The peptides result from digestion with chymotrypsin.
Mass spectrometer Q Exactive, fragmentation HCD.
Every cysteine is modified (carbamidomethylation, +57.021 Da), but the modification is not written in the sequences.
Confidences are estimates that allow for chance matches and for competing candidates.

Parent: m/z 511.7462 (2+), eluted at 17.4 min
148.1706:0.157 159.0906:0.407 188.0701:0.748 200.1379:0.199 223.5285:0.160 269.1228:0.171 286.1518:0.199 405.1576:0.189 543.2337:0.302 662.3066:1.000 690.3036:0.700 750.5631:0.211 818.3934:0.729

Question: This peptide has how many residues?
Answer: The peptide has 7 residues.

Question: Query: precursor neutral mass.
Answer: Take the m/z, subtract 1.00728, multiply what remains by 2, and you get 1021.478 Da.

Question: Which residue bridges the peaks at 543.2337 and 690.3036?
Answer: The peaks are 147.0699 apart, matching phenylalanine (F) with residue mass 147.0684.

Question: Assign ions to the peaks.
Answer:
  286.1518 b2 +ER
  543.2337 b4 +PC
  690.3036 b5 +F
  818.3934 b6 +K
  269.1228 b2-NH3
  662.3066 a5
  405.1576 PCF internal
  159.0906 immonium W

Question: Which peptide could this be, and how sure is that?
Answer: ERPCFKW (prob. 99%)

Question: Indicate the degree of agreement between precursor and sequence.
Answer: The computed m/z is 511.7475; the error is therefore -2.5 ppm.

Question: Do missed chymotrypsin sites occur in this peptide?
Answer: Uncut after F5; total 1.

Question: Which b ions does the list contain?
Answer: b2, b4, b5 and b6.